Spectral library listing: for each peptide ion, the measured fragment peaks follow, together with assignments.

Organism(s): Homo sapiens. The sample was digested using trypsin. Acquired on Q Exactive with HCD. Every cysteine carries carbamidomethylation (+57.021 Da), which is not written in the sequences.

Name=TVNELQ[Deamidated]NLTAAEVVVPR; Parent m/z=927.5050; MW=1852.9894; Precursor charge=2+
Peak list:
110.072  16;
120.082  23;
124.899  6;
129.103  18;
136.077  15;
147.114  11;
173.130  28 a2;
175.120  28 y1;
186.090  6;
194.340  7;
201.125  13 b2;
221.304  6;
227.269  14;
228.139  9;
238.415  6;
244.095  27 internal NE;
272.173  48 y2;
315.171  11 b3;
357.183  13;
371.242  26 y3;
440.211  6;
444.214  21 b4;
470.310  15 y4;
569.381  23 y5;
595.305  8;
642.401  9;
664.338  13;
665.332  13;
698.421  23 y6;
713.359  9;
769.461  23 y7;
820.423  8;
835.398  10;
840.506  42 y8;
895.458  9 b8-H2O;
896.449  11 b8-NH3;
913.469  13 b8;
918.433  9;
941.550  100 y9;
995.524  9;
1004.560  10;
1054.636  32 y10;
1118.584  13;
1168.675  38 y11;
1219.649  27;
1226.587  9;
1280.694  13 y12-NH3;
1297.718  67 y12;
1332.719  9;
1410.803  29 y13;
1411.779  19;
1433.776  11;
1539.850  13 y14;
1653.849  13
Conf.: 99%

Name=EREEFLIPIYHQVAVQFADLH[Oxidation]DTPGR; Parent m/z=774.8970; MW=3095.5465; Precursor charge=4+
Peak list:
110.072  20 immonium H;
120.082  100 immonium F;
120.091  5;
129.103  13;
136.077  16 immonium Y;
143.118  8;
150.590  5;
153.456  5;
175.120  10 y1;
200.143  5;
201.126  13;
211.145  6 internal IP;
227.276  6;
228.136  9 internal QV;
298.140  5;
299.173  6 internal QVA;
314.210  5;
324.128  5;
329.195  34 y3;
334.141  8 internal FAD;
386.225  6;
405.219  5;
405.731  6;
411.204  12;
430.244  23 y4;
459.238  6 b7++;
463.725  19 y8++;
464.220  9;
499.240  17 y9++;
519.289  7;
528.255  8 y5-NH3;
545.272  16 y5;
563.281  6;
575.324  6;
600.293  5;
639.327  10 internal PIYHQ;
651.989  6;
681.297  27 y6-NH3;
691.308  10 b5;
698.324  43 y6;
706.077  6;
708.336  6;
714.374  6 b11++;
714.875  8 b11++ iso1;
722.885  7;
723.391  9;
738.401  9 internal PIYHQV;
740.391  7;
747.418  10;
758.393  7;
763.404  9;
766.387  14;
770.664  6;
778.399  40 b12++;
804.391  51 b6;
809.434  22;
811.415  34 y7;
813.944  8;
826.419  10 y15-H2O++;
827.412  9;
827.939  40 b13++;
828.928  23;
854.457  12 b14-H2O++;
859.446  12;
863.459  78 b14++;
889.500  9;
898.997  13;
899.487  18;
903.965  8 y16++;
904.454  8;
908.486  20;
909.500  11;
912.991  57 b15++;
917.478  84 b7;
921.501  11;
926.431  67 y8;
963.529  9;
977.018  54 b16++;
997.478  45 y9;
1036.570  21;
1050.552  17 b17++;
1086.562  8;
1091.056  9;
1127.619  14 b9;
1143.593  10 b19++;
1144.541  42 y10;
1146.568  8;
1290.677  20 b10;
1291.654  11;
1427.725  11 b11
Conf.: 90%